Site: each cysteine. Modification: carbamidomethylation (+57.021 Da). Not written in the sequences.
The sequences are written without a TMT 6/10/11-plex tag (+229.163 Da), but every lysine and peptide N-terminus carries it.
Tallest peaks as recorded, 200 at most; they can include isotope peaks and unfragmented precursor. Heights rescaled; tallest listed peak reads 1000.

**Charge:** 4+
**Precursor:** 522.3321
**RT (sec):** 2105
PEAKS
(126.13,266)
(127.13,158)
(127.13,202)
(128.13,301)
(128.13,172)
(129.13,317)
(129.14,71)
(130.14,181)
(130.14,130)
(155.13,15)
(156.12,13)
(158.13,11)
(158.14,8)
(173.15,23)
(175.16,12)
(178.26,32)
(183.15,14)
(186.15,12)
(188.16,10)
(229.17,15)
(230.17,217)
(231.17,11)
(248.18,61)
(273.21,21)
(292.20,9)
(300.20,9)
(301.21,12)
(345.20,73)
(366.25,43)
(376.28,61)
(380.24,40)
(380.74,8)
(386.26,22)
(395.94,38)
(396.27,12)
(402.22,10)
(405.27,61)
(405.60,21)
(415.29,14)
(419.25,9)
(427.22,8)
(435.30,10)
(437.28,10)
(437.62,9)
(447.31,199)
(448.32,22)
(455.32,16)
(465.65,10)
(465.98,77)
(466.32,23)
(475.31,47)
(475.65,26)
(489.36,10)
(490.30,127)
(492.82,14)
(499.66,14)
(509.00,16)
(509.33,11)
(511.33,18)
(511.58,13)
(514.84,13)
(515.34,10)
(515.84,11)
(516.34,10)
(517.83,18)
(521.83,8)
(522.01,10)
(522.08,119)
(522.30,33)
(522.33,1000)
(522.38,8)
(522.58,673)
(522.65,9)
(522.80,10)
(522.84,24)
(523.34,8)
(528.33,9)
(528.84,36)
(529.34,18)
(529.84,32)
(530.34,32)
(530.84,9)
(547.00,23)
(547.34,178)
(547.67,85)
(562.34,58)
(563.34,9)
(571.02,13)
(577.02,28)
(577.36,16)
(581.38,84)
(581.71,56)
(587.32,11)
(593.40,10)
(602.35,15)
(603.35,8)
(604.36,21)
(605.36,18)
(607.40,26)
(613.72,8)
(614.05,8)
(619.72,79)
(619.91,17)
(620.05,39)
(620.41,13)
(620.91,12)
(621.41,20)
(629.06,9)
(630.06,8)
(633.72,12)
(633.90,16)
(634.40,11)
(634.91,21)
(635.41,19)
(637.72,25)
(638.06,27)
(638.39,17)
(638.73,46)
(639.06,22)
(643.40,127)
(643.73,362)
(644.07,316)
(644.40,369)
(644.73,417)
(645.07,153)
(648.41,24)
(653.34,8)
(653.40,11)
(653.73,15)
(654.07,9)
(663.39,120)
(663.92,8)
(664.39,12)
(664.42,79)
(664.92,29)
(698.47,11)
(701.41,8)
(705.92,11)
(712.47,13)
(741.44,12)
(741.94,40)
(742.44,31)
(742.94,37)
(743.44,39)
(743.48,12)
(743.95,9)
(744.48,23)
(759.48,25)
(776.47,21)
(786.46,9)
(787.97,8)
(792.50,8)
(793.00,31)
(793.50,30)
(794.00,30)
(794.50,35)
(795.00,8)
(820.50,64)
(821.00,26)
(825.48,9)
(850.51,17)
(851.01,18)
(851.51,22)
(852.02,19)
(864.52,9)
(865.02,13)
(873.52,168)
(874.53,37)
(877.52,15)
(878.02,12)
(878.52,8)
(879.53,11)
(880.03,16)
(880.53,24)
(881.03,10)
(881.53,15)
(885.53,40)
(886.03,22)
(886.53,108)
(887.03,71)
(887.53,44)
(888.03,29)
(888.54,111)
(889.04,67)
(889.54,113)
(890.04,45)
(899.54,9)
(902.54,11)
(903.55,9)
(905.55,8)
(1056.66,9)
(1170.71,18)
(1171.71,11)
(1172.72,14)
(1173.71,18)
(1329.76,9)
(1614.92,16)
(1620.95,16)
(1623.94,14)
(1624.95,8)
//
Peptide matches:
  DGKPKPITDAK, almost certain, 99%
PTMs: only the fixed ones; Formula: C83[13C]16H168N18[15N]4O25; Monoisotopic mass: 2085.2969 Da; Intensity explained: 52%; Bonds covered: 9 of 10; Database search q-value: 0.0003; Neutral mass: 2085.299 Da; Residues whose order the peaks leave open: P4-K5
Fragment ions:
376.28: y1
447.31: y2
562.34: y3
663.39: y4
776.47: y5
873.52: y6
664.42: y8++
581.38: y10+++
345.20: b1
402.22: b2
759.48: b3
380.24: b3++
607.40: b5++
405.27: b5+++
712.47: b7++
475.31: b7+++
509.00: b8+++
820.50: b9++
547.34: b9+++
571.02: b10+++
517.83: p-H2O++++
522.33: p++++
427.22: int(PITD)
881.53: int(PKPITD)
230.17: whole tag
126.13: reporter ion
127.13: reporter ion
127.13: reporter ion
128.13: reporter ion
128.13: reporter ion
129.13: reporter ion
129.14: reporter ion
130.14: reporter ion
130.14: reporter ion
231.17: whole tag M+1
380.74: b3++ M+1
405.60: b5+++ M+1
448.32: y2 M+1
475.65: b7+++ M+1
509.33: b8+++ M+1
522.58: p++++ M+1
547.67: b9+++ M+1
563.34: y3 M+1
581.71: y10+++ M+1
664.39: y4 M+1
664.92: y8++ M+1
821.00: b9++ M+1
874.53: y6 M+1

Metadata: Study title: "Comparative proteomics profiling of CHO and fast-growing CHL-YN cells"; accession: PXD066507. The sample was prepared from Cricetulus griseus. Sample details: tmt channels: CHO-K1-IgG cells, CHL-YN-IgG cells, lung tissue (triplicates); fraction: 24. Digestion of the proteins employed trypsin. Fragmentation was carried out by HCD, with Orbitrap Fusion Lumos as the instrument.